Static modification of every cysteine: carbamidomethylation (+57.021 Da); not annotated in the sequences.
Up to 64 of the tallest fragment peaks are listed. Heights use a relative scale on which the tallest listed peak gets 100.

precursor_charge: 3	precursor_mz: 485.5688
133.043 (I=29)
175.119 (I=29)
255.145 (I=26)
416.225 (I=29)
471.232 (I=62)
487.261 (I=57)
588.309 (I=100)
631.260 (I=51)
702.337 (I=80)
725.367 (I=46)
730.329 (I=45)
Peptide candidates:
- RGEQCVHTASGPR - firm
Modifications: only the fixed ones
Chemical formula: C57H95N23O20S
Calculated mass: 1453.6844 Da
Precursor error: +0.1 ppm
Matched intensity: 100%
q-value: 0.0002
Protein's organism: Equus caballus
Observed mass: 1453.685 Da
Residues the ladder does not order: R1-Q4, S10-P12
Interpreted peaks:
133.043 (I=29) "imm C(cam)"
175.119 (I=29) "y1"
255.145 (I=26) "y2-NH3"
416.225 (I=29) "y4"
471.232 (I=62) "b4"
487.261 (I=57) "y5"
588.309 (I=100) "y6"
631.260 (I=51) "b5"
702.337 (I=80) "a6"
725.367 (I=46) "y7"
730.329 (I=45) "b6"

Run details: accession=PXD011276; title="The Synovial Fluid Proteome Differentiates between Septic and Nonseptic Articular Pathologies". Organism(s): Equus caballus. Sample conditions: material: synovial fluid; health: osteochondrosis; extract: ProteoMiner low-abundance protein enrichment, on-bead tryptic digest. The protease here was trypsin. Acquisition instrument: Q Exactive.